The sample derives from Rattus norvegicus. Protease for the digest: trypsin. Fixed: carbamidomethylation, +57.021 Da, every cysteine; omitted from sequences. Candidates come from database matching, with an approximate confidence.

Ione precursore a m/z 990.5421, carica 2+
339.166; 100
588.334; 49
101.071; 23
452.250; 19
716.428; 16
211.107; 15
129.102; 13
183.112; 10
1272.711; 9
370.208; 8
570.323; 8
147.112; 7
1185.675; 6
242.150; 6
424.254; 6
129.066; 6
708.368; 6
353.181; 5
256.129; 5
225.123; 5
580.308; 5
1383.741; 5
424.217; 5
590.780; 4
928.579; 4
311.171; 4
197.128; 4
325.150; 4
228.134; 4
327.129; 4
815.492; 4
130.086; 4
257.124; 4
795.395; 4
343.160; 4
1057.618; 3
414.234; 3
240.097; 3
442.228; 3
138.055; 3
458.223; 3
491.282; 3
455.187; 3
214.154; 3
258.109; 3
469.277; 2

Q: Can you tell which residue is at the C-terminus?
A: Lysine, symbol K.

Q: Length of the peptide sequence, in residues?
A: It has 19 residues.

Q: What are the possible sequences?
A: [-17.0265]-QVQLQQSGAELVKPGTSVK
Probability: 0.99

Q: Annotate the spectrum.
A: 147.112 y1, 491.282 y5, 588.334 y6, 716.428 y7, 815.492 y8, 928.579 y9, 1057.618 y10, 1185.675 y12, 1272.711 y13, 211.107 b2, 339.166 b3, 452.250 b4, 580.308 b5, 708.368 b6, 795.395 b7, 129.102 y1-H2O, 130.086 y1-NH3, 570.323 y6-H2O, 1383.741 y14-NH3, 183.112 a2, 311.171 a3, 424.254 a4, 129.066 int GA, 214.154 int QL-CO, 228.134 int VQ, 240.097 int GAE-H2O, 242.150 int QL, 256.129 int PGT, 257.124 int QQ, 258.109 int GAE, 343.160 int PGTS, 370.208 int QLQ, 442.228 int PGTSV, 469.277 int VQLQ, 101.071 imm(Q)

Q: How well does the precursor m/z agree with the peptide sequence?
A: Compared with the calculated m/z (990.5417), the error amounts to +0.5 ppm.

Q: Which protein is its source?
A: Anti-F4/80 heavy chain variable region (A0A142BM03), residues 20 to 38; it is shared, with other genes numbering 1.